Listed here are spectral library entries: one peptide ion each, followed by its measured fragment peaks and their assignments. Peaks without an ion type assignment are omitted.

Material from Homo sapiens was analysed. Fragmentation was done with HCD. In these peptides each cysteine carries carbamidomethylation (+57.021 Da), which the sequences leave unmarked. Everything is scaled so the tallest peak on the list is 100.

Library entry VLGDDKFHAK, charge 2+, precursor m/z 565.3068
110.072;6.1 immonium H
120.082;10.8 immonium F
129.103;14.1 y1-H2O
130.087;5.2 y1-NH3
143.119;5.1 int(LG-CO)
147.114;10.8 y1
171.114;7.5 int(LG)
185.166;97.3 a2
200.141;3.0 y2-H2O
209.105;6.0 int(HA)
213.161;27.6 b2
218.151;14.8 y2
270.183;6.7 b3
285.134;4.4 int(FH)
286.141;5.2 int(LGD)
355.211;17.8 y3
356.174;2.6 int(FHA)
373.207;7.9 y6++
401.169;3.8 int(LGDD)
430.719;4.2 y7++
450.224;4.7 y8-H2O++
459.230;32.2 y8++
484.271;2.6 y4-H2O
502.281;14.6 y4
506.768;7.5 y9-H2O++
515.773;55.2 y9++
556.304;4.1 prec-H2O++
630.376;12.6 y5
745.404;16.4 y6
757.392;2.8 b7-H2O
775.401;3.0 b7
860.432;8.0 y7
899.442;8.9 y8-H2O
912.463;4.5 b8
917.453;100.0 y8
983.502;3.8 b9
1030.539;12.7 y9
Estimated probability: 99%

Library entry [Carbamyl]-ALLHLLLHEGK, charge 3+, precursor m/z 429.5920
110.072;40.5 immonium H
115.050;23.3 b1
129.102;15.3 y1-H2O
130.087;4.3 y1-NH3
147.113;12.1 y1
204.134;20.2 y2
223.156;14.4 int(LH-CO)
228.135;14.3 b2
235.622;17.5 y4++
251.151;45.0 int(LH)
267.109;6.5 int(HE)
292.164;3.4 y5++
315.166;8.8 y3-H2O
316.188;5.4 y8+++
333.177;14.9 y3
353.883;15.1 y9+++
364.234;31.0 int(LLH)
391.577;15.1 y10+++
405.248;7.8 y7++
423.915;25.2 prec-NH3+++
464.773;16.2 y8-H2O++
470.237;29.5 y4
473.778;100.0 y8++
477.319;12.7 int(LLHL)
521.316;5.2 y9-H2O++
530.320;51.7 y9++
583.321;17.8 y5
586.862;32.6 y10++
591.362;7.1 b5
696.405;29.4 y6
704.443;7.6 b6
791.481;3.8 y7-H2O
809.490;42.8 y7
946.545;7.3 y8
Estimated probability: 99%